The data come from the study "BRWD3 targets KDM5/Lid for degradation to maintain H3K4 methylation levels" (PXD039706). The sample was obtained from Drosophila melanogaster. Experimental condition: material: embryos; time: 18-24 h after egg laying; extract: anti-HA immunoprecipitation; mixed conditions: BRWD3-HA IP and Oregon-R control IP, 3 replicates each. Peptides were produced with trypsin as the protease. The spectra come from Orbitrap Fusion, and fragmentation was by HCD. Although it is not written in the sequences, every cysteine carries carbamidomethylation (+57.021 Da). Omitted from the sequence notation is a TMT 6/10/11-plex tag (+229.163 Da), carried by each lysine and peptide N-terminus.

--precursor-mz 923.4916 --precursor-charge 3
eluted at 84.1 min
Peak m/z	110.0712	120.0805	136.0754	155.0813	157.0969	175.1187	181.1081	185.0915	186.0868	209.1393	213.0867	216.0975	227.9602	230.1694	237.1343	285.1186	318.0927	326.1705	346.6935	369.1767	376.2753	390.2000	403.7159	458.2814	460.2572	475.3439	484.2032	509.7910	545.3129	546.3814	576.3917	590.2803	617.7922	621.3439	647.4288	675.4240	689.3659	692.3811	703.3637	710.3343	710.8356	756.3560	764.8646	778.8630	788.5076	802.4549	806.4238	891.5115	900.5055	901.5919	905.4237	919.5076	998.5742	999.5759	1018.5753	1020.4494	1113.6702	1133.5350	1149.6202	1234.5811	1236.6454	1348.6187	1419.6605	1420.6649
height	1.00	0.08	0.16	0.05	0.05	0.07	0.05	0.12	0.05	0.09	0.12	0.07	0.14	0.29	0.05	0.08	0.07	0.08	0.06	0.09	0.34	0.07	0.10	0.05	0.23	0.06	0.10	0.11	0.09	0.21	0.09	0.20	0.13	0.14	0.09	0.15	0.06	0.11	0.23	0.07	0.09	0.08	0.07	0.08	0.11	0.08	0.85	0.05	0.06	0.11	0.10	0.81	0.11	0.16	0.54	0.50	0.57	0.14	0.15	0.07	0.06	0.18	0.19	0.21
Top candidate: CAEISDDITNAHVPDLIEGLK
Estimated probability: 99%
Competing matches: nothing close
Monoisotopic mass: 2767.4468 Da; Protein match: Bent, isoform F (bt, D1YSG0); Residues: 5224-5244; Precursor neutral mass: 2767.453 Da; Residues whose order the peaks leave open: A2-E3, S5-D6, P14-D15, G19-L20
Peaks accounted for:
110.0712  imm H
1113.6702  y8
1020.4494  b7
376.2753  y1
230.1694  tag ion
703.3637  b4
546.3814  y3
1420.6649  b11 iso1
590.2803  b3
1419.6605  b11
1348.6187  b10
675.4240  y4
1133.5350  b8
185.0915  int. PD-CO
213.0867  int. PD
901.5919  y6
788.5076  y5
905.4237  b6
209.1393  int. HV-CO
778.8630  b12++
326.1705  int. PDL
390.2000  b1
216.0975  int. TN
318.0927  int. SDD
1234.5811  b9
237.1343  int. HV
186.0868  int. NA